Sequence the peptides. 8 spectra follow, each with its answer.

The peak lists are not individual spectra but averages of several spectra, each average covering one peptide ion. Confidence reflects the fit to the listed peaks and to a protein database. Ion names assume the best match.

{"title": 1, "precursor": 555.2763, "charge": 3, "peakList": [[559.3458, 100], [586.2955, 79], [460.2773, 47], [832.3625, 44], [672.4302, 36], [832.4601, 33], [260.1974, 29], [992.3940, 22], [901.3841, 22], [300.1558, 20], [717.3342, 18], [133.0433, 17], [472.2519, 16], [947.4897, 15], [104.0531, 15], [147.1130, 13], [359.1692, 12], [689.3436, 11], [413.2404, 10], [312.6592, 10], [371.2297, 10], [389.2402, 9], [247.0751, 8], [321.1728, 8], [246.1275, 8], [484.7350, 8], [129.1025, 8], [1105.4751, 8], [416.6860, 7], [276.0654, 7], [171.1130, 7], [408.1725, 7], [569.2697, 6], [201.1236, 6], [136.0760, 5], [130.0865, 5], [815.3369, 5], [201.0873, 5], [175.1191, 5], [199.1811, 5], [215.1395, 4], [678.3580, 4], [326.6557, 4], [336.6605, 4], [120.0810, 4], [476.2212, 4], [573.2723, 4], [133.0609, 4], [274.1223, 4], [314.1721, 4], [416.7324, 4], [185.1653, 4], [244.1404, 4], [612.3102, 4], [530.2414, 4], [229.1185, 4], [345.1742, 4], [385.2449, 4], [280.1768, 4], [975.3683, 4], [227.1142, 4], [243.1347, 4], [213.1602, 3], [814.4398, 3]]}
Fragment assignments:
147.1130  y1
260.1974  y2
389.2402  y3
460.2773  y4
559.3458  y5
280.1768  y5²⁺
672.4302  y6
832.4601  y7
416.7324  y7²⁺
947.4897  y8
244.1404  b2
359.1692  b3
472.2519  b4
586.2955  b5
717.3342  b6
832.3625  b7
416.6860  b7²⁺
992.3940  b8
1105.4751  b9
129.1025  y1-H2O
130.0865  y1-NH3
371.2297  y3-H2O
227.1142  b2-NH3
569.2697  b5-NH3
815.3369  b7-NH3
408.1725  b7-NH3²⁺
975.3683  b8-NH3
689.3436  a6
171.1130  int VA
185.1653  int IV-CO
201.0873  int AE
201.1236  int DL-CO
213.1602  int IV
215.1395  int EI-CO
229.1185  int DL
243.1347  int EI
246.1275  int C[Carbamidomethyl]I-CO
247.0751  int MD
274.1223  int C[Carbamidomethyl]I
276.0654  int DC[Carbamidomethyl]
300.1558  int VAE
314.1721  int AEI
413.2404  int IVAE
104.0531  imm. M
133.0433  imm. C(cam)
Likeliest peptide: SRDLNMDC[Carbamidomethyl]IVAEIK (99%)
Calculated mass: 1662.8069 Da
From protein: Keratin, type II cuticular Hb3 (KRT83, P78385)
Species: Homo sapiens

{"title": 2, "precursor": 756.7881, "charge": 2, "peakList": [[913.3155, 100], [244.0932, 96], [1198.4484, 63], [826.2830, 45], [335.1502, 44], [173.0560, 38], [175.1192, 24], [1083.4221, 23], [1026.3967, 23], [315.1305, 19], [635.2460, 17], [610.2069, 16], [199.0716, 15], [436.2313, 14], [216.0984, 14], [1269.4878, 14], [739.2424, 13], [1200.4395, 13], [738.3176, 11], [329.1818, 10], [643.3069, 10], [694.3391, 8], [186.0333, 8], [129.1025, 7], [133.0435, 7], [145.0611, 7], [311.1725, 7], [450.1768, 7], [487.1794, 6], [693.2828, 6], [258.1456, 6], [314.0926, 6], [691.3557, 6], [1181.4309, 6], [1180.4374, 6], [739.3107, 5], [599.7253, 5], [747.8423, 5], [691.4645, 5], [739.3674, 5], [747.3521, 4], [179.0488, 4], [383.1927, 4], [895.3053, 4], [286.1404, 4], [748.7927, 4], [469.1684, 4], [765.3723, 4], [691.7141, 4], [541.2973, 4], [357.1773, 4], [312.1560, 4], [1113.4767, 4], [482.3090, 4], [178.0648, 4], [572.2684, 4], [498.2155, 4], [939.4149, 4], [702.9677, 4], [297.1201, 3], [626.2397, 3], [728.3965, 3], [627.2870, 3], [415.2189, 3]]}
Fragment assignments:
175.1192  y1
335.1502  y2
450.1768  y3
610.2069  y4
826.2830  y6
913.3155  y7
1026.3967  y8
1083.4221  y9
1198.4484  y10
599.7253  y10²⁺
1269.4878  y11
635.2460  y11²⁺
173.0560  b2
244.0932  b3
315.1305  b4
487.1794  b6
895.3053  y7-H2O
1180.4374  y10-H2O
1181.4309  y10-NH3
626.2397  y11-H2O²⁺
297.1201  b4-H2O
469.1684  b6-H2O
145.0611  a2
216.0984  a3
258.1456  int GLS
286.1404  int DGL
357.1773  int ADGL
133.0435  imm. C(cam)
Likeliest peptide: DGAADGLSSEC[Carbamidomethyl]DC[Carbamidomethyl]R (99%)
Calculated mass: 1511.5617 Da
From protein: Desmoglein-4 (DSG4, Q86SJ6)
Species: Homo sapiens

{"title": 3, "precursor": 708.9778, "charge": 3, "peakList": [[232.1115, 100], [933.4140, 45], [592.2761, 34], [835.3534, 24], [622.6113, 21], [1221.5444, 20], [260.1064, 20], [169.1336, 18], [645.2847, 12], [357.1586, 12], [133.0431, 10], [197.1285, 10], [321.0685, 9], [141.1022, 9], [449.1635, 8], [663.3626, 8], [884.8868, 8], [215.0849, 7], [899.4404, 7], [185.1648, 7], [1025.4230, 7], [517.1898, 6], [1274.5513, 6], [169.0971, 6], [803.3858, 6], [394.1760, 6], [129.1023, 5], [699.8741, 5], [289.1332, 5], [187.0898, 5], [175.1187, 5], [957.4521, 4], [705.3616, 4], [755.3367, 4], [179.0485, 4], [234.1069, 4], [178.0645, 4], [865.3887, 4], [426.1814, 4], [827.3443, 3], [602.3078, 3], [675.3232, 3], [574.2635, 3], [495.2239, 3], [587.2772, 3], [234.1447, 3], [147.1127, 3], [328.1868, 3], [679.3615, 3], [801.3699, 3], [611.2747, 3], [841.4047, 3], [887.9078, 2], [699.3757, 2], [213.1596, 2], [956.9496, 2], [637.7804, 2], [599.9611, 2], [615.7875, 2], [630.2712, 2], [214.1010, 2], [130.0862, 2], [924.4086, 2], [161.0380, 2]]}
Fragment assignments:
147.1127  y1
234.1447  y2
394.1760  y3
495.2239  y4
592.2761  y5
705.3616  y6
865.3887  y7
1025.4230  y8
1221.5444  y10
611.2747  y10²⁺
675.3232  y11²⁺
755.3367  y12²⁺
835.3534  y13²⁺
884.8868  y14²⁺
933.4140  y15²⁺
622.6113  y15³⁺
260.1064  b2
357.1586  b3
129.1023  y1-H2O
130.0862  y1-NH3
574.2635  y5-H2O
924.4086  y15-H2O²⁺
133.0431  a1
232.1115  a2
169.1336  int VP-CO
197.1285  int VP
289.1332  int C[Carbamidomethyl]K
321.0685  int C[Carbamidomethyl]C[Carbamidomethyl]
449.1635  int C[Carbamidomethyl]C[Carbamidomethyl]K
517.1898  int PVC[Carbamidomethyl]C[Carbamidomethyl]
630.2712  int PVC[Carbamidomethyl]C[Carbamidomethyl]L
645.2847  int PVC[Carbamidomethyl]C[Carbamidomethyl]K
Likeliest peptide: C[Carbamidomethyl]VPVC[Carbamidomethyl]C[Carbamidomethyl]KPVC[Carbamidomethyl]C[Carbamidomethyl]LPTC[Carbamidomethyl]SK (99%)
Calculated mass: 2123.9117 Da

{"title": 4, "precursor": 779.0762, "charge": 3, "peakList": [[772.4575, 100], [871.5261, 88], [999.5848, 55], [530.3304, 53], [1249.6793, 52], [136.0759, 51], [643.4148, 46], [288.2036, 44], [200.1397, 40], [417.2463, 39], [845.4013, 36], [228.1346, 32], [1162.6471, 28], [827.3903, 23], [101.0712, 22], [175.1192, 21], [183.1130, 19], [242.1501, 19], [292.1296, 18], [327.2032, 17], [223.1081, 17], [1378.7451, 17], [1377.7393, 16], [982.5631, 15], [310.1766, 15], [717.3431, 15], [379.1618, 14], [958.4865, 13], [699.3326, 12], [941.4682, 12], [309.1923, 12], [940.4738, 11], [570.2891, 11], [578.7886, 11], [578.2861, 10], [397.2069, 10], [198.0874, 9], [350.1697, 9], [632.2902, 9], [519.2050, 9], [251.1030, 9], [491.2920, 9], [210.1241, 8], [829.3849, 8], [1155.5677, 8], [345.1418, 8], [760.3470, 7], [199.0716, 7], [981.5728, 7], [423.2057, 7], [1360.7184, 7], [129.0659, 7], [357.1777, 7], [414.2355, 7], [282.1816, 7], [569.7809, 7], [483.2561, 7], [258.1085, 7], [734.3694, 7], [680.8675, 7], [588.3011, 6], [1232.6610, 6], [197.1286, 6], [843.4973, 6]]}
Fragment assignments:
175.1192  y1
288.2036  y2
417.2463  y3
530.3304  y4
643.4148  y5
772.4575  y6
871.5261  y7
999.5848  y8
1162.6471  y9
1249.6793  y10
1377.7393  y11
228.1346  b2
327.2032  b3
414.2355  b4
588.3011  b6
717.3431  b7
845.4013  b8
958.4865  b9
981.5728  y8-H2O
982.5631  y8-NH3
491.2920  y8-H2O²⁺
1232.6610  y10-NH3
1360.7184  y11-NH3
210.1241  b2-H2O
309.1923  b3-H2O
310.1766  b3-NH3
397.2069  b4-NH3
483.2561  b5-H2O
570.2891  b6-H2O
699.3326  b7-H2O
827.3903  b8-H2O
940.4738  b9-H2O
1155.5677  b11-H2O
101.0712  a1
200.1397  a2
223.1081  int SY-CO
242.1501  int QL
251.1030  int SY
258.1085  int EQ
292.1296  int YQ
345.1418  int SEQ
357.1777  int QVE
379.1618  int QSY
136.0759  imm. Y
941.4682  b9-H2O iso1
1378.7451  y11 iso1
Likeliest peptide: QVVSSSEQLQSYQVEIIELR (99%)
Calculated mass: 2334.2067 Da

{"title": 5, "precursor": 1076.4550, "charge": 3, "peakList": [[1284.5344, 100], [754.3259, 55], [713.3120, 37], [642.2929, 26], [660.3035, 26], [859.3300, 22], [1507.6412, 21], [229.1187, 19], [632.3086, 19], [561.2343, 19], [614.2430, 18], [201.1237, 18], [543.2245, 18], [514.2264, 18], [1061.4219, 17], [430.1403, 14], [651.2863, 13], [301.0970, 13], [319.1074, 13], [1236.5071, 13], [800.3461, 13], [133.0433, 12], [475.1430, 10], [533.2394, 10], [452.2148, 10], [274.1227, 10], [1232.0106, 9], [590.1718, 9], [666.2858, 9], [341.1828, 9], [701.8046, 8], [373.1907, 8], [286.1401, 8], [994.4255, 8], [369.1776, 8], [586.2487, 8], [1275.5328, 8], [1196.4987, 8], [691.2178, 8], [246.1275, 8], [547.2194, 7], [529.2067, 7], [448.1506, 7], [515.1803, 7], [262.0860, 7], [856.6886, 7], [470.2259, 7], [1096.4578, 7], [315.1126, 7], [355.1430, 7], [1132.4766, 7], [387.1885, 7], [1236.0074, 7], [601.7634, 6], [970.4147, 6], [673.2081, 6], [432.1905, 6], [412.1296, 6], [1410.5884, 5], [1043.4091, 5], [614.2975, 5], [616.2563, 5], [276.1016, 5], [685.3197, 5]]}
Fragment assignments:
514.2264  y5
651.2863  y6
1410.5884  y12
1507.6412  y13
754.3259  y13²⁺
1236.0074  y21²⁺
1284.5344  y22²⁺
229.1187  b2
286.1401  b3
387.1885  b4
547.2194  b5
660.3035  b6
1275.5328  y22-H2O²⁺
369.1776  b4-H2O
529.2067  b5-H2O
642.2929  b6-H2O
201.1237  a2
632.3086  a6
246.1275  int C[Carbamidomethyl]L-CO
262.0860  int TC[Carbamidomethyl]
274.1227  int C[Carbamidomethyl]L
301.0970  int GTC[Carbamidomethyl]-H2O
319.1074  int GTC[Carbamidomethyl]
355.1430  int PPC[Carbamidomethyl]
432.1905  int GTC[Carbamidomethyl]L
448.1506  int EGTC[Carbamidomethyl]
515.1803  int PPC[Carbamidomethyl]C[Carbamidomethyl]
614.2430  int PPC[Carbamidomethyl]C[Carbamidomethyl]V
616.2563  int PC[Carbamidomethyl]C[Carbamidomethyl]VV
713.3120  int PPC[Carbamidomethyl]C[Carbamidomethyl]VV
133.0433  imm. C(cam)
1236.5071  y21²⁺ iso1
Likeliest peptide: VEGTC[Carbamidomethyl]LPPC[Carbamidomethyl]C[Carbamidomethyl]VVSC[Carbamidomethyl]TPPTC[Carbamidomethyl]C[Carbamidomethyl]QLHHAEAS (90%)
Calculated mass: 3226.3433 Da
From protein: Keratin-associated protein 1-3 (KRTAP1-3, Q8IUG1)
Species: Homo sapiens

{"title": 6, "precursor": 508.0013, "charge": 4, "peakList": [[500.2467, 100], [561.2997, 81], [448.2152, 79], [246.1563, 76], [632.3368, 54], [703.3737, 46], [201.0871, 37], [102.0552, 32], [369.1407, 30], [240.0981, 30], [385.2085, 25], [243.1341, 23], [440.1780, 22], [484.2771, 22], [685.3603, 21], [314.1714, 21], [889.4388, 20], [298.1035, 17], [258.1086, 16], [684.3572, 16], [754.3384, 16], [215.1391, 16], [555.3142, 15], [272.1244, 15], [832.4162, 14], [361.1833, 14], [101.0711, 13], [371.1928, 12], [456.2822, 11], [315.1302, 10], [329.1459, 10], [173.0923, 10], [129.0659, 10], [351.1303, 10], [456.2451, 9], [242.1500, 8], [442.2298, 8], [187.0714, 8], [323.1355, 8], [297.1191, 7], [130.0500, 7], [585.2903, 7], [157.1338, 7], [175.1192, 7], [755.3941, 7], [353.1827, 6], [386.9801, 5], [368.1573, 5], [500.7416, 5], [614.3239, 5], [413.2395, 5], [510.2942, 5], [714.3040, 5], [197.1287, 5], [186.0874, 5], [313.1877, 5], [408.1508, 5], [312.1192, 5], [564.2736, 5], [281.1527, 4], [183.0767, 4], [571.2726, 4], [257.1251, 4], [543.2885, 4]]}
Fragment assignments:
175.1192  y1
246.1563  y2
361.1833  y3
448.2152  y4
561.2997  y5
281.1527  y5²⁺
632.3368  y6
703.3737  y7
832.4162  y8
889.4388  y9
243.1341  b2
314.1714  b3
385.2085  b4
484.2771  b5
555.3142  b6
684.3572  b7
755.3941  b8
543.2885  y5-H2O
614.3239  y6-H2O
685.3603  y7-H2O
500.2467  y10-H2O²⁺
500.7416  y10-NH3²⁺
564.2736  y11-H2O²⁺
215.1391  a2
456.2822  a5
173.0923  int EA-CO
183.0767  int EA-H2O
186.0874  int QG
187.0714  int GE
201.0871  int EA
240.0981  int EQ-H2O
242.1500  int AAV
257.1251  int QQ
258.1086  int EQ
272.1244  int EAA
297.1191  int QGE-H2O
313.1877  int AAVA
315.1302  int QGE
329.1459  int AEQ
371.1928  int EAAV
101.0711  imm. Q
102.0552  imm. E
Likeliest peptide: LEAAVAEAEQQGEAALSDAR (99%)
Calculated mass: 2027.9760 Da
From protein: Keratin, type II cuticular Hb5 (KRT85, P78386)
Species: Homo sapiens

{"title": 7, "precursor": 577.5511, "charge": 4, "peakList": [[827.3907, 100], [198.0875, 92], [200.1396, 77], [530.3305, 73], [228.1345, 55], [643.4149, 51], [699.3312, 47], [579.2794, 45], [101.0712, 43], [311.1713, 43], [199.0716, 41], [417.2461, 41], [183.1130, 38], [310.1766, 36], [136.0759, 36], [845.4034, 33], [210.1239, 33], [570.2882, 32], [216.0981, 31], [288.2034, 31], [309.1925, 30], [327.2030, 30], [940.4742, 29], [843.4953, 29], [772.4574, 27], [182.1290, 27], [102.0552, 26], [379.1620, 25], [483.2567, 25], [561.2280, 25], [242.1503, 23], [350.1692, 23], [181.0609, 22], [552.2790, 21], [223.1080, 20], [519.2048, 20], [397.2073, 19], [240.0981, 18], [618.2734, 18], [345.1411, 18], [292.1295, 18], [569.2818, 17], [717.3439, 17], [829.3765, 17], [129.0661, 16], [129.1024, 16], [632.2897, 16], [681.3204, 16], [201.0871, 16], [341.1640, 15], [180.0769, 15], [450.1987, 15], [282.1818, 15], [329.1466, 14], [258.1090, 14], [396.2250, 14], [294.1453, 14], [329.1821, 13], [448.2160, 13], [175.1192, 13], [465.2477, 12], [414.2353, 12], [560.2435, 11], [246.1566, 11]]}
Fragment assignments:
175.1192  y1
288.2034  y2
417.2461  y3
530.3305  y4
643.4149  y5
772.4574  y6
843.4953  y7
228.1345  b2
327.2030  b3
414.2353  b4
717.3439  b7
845.4034  b8
210.1239  b2-H2O
309.1925  b3-H2O
310.1766  b3-NH3
396.2250  b4-H2O
397.2073  b4-NH3
483.2567  b5-H2O
570.2882  b6-H2O
699.3312  b7-H2O
827.3907  b8-H2O
940.4742  b9-H2O
101.0712  a1
200.1396  a2
198.0875  int QS-H2O
201.0871  int AE
216.0981  int QS
240.0981  int EQ-H2O
242.1503  int QL
258.1090  int EQ
292.1295  int YQ
311.1713  int LQS-H2O
329.1466  int QAE
329.1821  int LQS
345.1411  int SEQ
379.1620  int QSY
450.1987  int SYQA
102.0552  imm. E
136.0759  imm. Y
Likeliest peptide: QVVSSSEQLQSYQAEIIELR (99%)
Calculated mass: 2306.1754 Da

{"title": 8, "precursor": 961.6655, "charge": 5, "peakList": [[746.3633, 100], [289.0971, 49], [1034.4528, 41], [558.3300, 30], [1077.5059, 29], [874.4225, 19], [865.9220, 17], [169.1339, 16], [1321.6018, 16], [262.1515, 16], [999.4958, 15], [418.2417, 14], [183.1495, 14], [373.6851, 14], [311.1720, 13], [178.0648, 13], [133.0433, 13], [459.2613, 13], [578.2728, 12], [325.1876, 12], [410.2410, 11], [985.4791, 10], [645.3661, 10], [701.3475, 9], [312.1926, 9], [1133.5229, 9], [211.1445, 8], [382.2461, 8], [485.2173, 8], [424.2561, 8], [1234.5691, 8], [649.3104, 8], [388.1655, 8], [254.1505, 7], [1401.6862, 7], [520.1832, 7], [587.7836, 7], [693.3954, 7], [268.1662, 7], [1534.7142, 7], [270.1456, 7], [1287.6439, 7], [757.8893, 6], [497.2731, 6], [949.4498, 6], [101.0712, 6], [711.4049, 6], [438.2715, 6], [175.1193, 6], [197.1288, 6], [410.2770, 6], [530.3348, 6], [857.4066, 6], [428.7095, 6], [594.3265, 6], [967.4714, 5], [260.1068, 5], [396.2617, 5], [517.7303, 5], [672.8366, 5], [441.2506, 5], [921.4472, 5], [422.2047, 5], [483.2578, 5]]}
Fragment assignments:
175.1193  y1
262.1515  y2
418.2417  y4
578.2728  y5
649.3104  y6
746.3633  y7
373.6851  y7²⁺
874.4225  y8
1034.4528  y9
517.7303  y9²⁺
1133.5229  y10
1234.5691  y11
1321.6018  y12
1534.7142  y15
865.9220  y17²⁺
211.1445  b2
312.1926  b3
459.2613  b4
558.3300  b5
645.3661  b6
949.4498  b9
1077.5059  b10
1287.6439  b12
1401.6862  b14
428.7095  y8-H2O²⁺
441.2506  b4-H2O
183.1495  a2
530.3348  a5
921.4472  a9
169.1339  int PV-CO
197.1288  int PV
254.1505  int PVG
260.1068  int VC[Carbamidomethyl]
268.1662  int PLG
289.0971  int C[Carbamidomethyl]Q
311.1720  int PVGG
325.1876  int QPV
388.1655  int VC[Carbamidomethyl]Q
410.2410  int PVGGV
424.2561  int PVGGI
438.2715  int PLGGI
485.2173  int VC[Carbamidomethyl]QP
497.2731  int PVGGVS
101.0712  imm. Q
133.0433  imm. C(cam)
Likeliest peptide: PLTFVSSGC[Carbamidomethyl]QPLGGISSVC[Carbamidomethyl]QPVGGISTVC[Carbamidomethyl]QPVGGVSTVC[Carbamidomethyl]QPAC[Carbamidomethyl]GVSR (90%)
Calculated mass: 4803.2911 Da
From protein: Keratin-associated protein 11-1 (KRTAP11-1, Q8IUC1)
Species: Homo sapiens

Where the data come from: The biological source of the sample is Homo sapiens. MS2 fragmentation method: HCD.